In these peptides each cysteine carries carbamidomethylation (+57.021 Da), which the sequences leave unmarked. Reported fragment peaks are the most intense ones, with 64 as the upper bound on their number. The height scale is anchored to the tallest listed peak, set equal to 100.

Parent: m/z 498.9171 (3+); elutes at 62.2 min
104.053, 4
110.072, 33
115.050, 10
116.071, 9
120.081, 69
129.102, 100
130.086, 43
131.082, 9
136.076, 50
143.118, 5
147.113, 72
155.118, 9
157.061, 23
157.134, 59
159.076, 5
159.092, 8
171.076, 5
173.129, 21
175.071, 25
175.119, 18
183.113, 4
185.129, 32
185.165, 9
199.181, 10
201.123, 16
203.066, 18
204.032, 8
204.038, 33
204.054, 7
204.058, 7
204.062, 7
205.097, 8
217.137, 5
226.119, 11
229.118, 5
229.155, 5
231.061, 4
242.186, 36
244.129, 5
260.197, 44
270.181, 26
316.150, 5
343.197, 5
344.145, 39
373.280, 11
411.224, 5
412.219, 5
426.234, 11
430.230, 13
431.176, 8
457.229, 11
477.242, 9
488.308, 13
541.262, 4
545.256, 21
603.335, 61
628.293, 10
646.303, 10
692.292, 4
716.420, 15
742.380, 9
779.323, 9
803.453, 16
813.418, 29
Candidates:
* SDKVDM(+15.99)SLDDIIK (secure)
Modified residues: oxidation on M6; Elemental formula: C62H107N15O25S; Calculated mass: 1493.7283 Da; Precursor error: +0.8 ppm; Share of listed intensity explained: 49%; Bonds covered: 10 of 12; Order taken from the database: S1-D2, K3-V4
Marked peaks: {"y1-H2O": 129.102, "y1": 147.113, "y5": 603.335, "y2": 260.197, "y1-NH3": 130.086, "int(LDD)": 344.145, "y2-H2O": 242.186, "a2": 175.071, "b5": 545.256, "b2": 203.066, "y7": 803.453, "y6": 716.420, "y4": 488.308, "b4": 430.230, "y3": 373.280, "int(LDDI)": 457.229, "b6-CH4SO": 628.293, "b7": 779.323, "int(SLDD)": 431.176, "int(DKV)": 343.197, "int(SLD)": 316.150, "b4-H2O": 412.219, "imm(M)": 104.053, "b6": 692.292}

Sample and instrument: The proteins had been digested by trypsin. Measured on Q Exactive.